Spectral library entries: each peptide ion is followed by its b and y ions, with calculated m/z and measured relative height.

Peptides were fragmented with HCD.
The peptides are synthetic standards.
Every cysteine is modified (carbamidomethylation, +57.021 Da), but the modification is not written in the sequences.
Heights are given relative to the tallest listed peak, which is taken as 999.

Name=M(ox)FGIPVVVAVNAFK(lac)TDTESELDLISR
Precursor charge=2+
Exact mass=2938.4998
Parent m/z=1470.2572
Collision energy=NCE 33
Mass	relative abundance	Annotation
175.119	164	y1
262.151	120	y2
295.111	999	b2
352.133	914	b3
375.235	92	y3
465.217	191	b4
488.319	453	y4
562.269	17	b5
603.346	93	y5
661.338	32	b6
716.430	101	y6
760.406	27	b7
845.473	40	y7
859.475	21	b8
930.512	15	b9
932.505	161	y8
1029.580	10	b10
1061.547	51	y9
1112.546	11	b20^2
1143.623	8	b11
1162.595	322	y10
1277.622	111	y11
1378.670	216	y12
1578.786	173	y13
1725.854	132	y14
1796.891	88	y15
1910.934	129	y16

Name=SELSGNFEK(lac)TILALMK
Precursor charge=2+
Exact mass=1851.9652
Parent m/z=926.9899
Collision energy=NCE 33
Mass	relative abundance	Annotation
147.113	197	y1
217.082	999	b2
278.153	342	y2
330.166	277	b3
391.237	284	y3
417.198	79	b4
462.274	453	y4
495.307	11	y8^2
575.359	341	y5
588.262	37	b6
633.362	27	y10^2
688.443	197	y6
690.384	7	y11^2
696.356	8	b12^2
735.331	100	b7
762.411	11	y13^2
789.490	417	y7
864.373	25	b8
989.606	387	y8
1064.490	14	b9
1118.649	450	y9
1265.717	306	y10
1278.621	9	b11
1379.760	123	y11
1436.782	237	y12
1523.814	254	y13
1636.898	42	y14

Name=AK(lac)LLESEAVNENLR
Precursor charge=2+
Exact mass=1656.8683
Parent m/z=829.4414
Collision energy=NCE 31
Mass	relative abundance	Annotation
175.119	576	y1
272.160	999	b2
288.203	146	y2
385.245	725	b3
402.246	101	y3
498.329	74	b4
516.259	12	y9^2
627.371	18	b5
628.822	45	b11^2
637.323	13	y11^2
645.331	142	y5
744.400	119	y6
815.437	245	y7
914.483	11	b8
944.480	129	y8
1013.551	15	b9
1031.512	436	y9
1160.554	428	y10
1273.638	229	y11
1370.680	10	b12
1386.722	204	y12

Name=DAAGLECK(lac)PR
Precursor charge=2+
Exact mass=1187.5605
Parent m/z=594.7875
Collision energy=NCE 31
Mass	relative abundance	Annotation
175.119	127	y1
187.071	999	b2
258.108	306	b3
272.172	429	y2
315.130	442	b4
428.214	99	b5
437.726	25	y6^2
466.237	28	y7^2
472.288	93	y3
501.755	16	y8^2
557.257	49	b6
632.318	8	y4
717.287	9	b7
931.467	221	y7
1073.541	10	y9

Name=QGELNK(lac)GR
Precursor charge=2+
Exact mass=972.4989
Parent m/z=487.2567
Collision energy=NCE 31
Mass	relative abundance	Annotation
175.119	999	y1
186.087	78	b2
232.140	681	y2
273.653	32	y4^2
315.130	170	b3
428.214	131	b4
432.257	491	y3
542.257	34	b5
546.299	978	y4
659.383	492	y5
742.373	224	b6
788.426	290	y6
799.394	6	b7
845.448	249	y7

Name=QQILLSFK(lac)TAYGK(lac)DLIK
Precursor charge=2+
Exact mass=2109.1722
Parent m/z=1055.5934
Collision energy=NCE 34
Mass	relative abundance	Annotation
147.113	219	y1
257.124	999	b2
260.197	174	y2
370.208	760	b3
373.281	163	y3
483.293	289	b4
488.308	313	y4
596.377	67	b5
688.424	194	y5
745.445	675	y6
830.477	35	b7
908.509	501	y7
979.546	397	y8
1080.594	666	y9
1280.710	403	y10
1427.778	365	y11
1514.810	842	y12
1627.894	324	y13
1740.978	190	y14
1854.062	85	y15